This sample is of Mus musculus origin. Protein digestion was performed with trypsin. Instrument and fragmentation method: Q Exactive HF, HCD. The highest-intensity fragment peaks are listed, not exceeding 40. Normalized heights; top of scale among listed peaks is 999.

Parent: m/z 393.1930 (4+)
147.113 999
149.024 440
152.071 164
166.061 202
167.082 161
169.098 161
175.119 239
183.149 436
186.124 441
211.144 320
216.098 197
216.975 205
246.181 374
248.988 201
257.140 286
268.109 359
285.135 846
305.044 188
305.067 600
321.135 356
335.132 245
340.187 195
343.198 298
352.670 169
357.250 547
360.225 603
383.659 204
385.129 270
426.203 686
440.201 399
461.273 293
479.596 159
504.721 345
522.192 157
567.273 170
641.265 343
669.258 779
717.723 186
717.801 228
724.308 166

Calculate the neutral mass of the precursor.
It comes to 1568.743 Da, via (m/z − 1.00728) × 4.

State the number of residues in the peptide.
Residues: 13.

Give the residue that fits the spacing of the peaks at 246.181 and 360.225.
Delta = 114.044; match: asparagine (N) (residue mass 114.043).

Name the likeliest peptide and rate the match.
FHSC[Carbamidomethyl]HPLETTNVK, 99%

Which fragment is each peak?
y1 +K	147.113
y2 +V	246.181
y3 +N	360.225
y4 +T	461.273
b2 +FH	285.135
b5 +SC[Carbamidomethyl]H	669.258
b5++	335.132
b6++ +P	383.659
b7++ +L	440.201
b8++ +E	504.721
y3-NH3	343.198
a2	257.140
a5	641.265
int PL-CO	183.149
int PL	211.144
int TN	216.098
int PLE	340.187
int HSC[Carbamidomethyl]	385.129
int HSC[Carbamidomethyl]H	522.192

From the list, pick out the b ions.
b2, b5, b6, b7 and b8.

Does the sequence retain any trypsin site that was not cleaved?
Missed cleavages: none.

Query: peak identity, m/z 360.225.
That's y3 at m/z 360.225, in other words the last 3 residues (NVK), charge 1+.

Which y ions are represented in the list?
y1, y2, y3 and y4.